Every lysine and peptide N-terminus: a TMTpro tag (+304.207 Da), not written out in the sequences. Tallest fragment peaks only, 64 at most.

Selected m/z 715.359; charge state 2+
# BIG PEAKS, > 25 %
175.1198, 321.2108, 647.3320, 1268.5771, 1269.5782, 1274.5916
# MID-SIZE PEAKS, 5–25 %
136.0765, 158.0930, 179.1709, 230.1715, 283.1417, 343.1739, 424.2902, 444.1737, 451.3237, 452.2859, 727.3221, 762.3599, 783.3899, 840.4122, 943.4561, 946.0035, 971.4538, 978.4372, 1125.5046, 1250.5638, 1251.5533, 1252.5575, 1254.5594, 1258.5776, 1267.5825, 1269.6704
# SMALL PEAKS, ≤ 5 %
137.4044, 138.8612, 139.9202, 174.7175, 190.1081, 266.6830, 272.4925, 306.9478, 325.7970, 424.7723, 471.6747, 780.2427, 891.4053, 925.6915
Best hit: FSEDGMVNAR (prob. 0.99)
PTMs: only the fixed ones | Explained intensity: 42% | Backbone bonds with an ion: 7 of 9 | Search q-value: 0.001 | Protein: Teneurin-3 (Tenm3, Q9WTS6) | Residues the ladder does not order: V7-A9
Marked peaks:
175.1198	y_1
647.3320	y_6
762.3599	y_7
891.4053	y_8
978.4372	y_9
452.2859	b_1
783.3899	b_4
840.4122	b_5
971.4538	b_6
158.0930	y_1-NH3
343.1739	y_3-NH3
424.2902	a_1
943.4561	a_6

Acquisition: organism=Mus musculus. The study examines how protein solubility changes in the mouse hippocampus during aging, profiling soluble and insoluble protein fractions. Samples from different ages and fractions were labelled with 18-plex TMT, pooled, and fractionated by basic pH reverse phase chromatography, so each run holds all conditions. Recorded for this sample: run type: fraction series; material: hippocampus; fraction: 34. Proteins were cut into peptides with trypsin. Data were collected with HCD fragmentation on Orbitrap Exploris 480.